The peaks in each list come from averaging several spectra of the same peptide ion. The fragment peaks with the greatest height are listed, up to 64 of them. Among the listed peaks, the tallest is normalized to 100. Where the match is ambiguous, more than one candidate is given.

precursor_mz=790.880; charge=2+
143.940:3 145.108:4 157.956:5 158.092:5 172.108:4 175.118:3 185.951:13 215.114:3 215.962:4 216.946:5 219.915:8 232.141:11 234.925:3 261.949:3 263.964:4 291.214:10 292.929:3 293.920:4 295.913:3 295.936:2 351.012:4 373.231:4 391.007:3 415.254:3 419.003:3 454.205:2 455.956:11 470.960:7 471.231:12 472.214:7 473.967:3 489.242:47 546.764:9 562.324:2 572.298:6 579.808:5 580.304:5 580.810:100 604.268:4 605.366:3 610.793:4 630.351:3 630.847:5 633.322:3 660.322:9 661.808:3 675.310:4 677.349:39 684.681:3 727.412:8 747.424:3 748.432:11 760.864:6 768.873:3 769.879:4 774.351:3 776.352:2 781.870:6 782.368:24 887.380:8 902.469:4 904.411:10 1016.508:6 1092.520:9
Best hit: (+144.10)-NRFDQTADQEGR
Probability correct: 99%
Molecular formula: C61[13C]3H101N22[15N]O24
Calculated monoisotopic mass: 1579.7461 Da
Bond coverage: 11 of 11
Protein match: Casein kinase I (CK1, Q8IHZ9)
Residues: 308-319
Taxon: Plasmodium falciparum
Interpreted peaks:
ion	m/z
tag ion	145.108
y1-NH3+	158.092
y1+	175.118
y2-NH3+	215.114
y2+	232.141
b2+	415.254
y4-H2O+	471.231
y4-NH3+	472.214
y4+	489.242
b8++	546.764
b3+	562.324
y5+	604.268
b9++	610.793
b4-NH3+	660.322
y11++	661.808
y6+	675.310
b4+	677.349
y7+	776.352
precursor-H2O++	781.870
precursor-NH3++	782.368
y8-NH3+	887.380
y8+	904.411
b8+	1092.520

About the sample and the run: In terms of species, the sample is from Plasmodium falciparum. Fragmentation was done with HCD.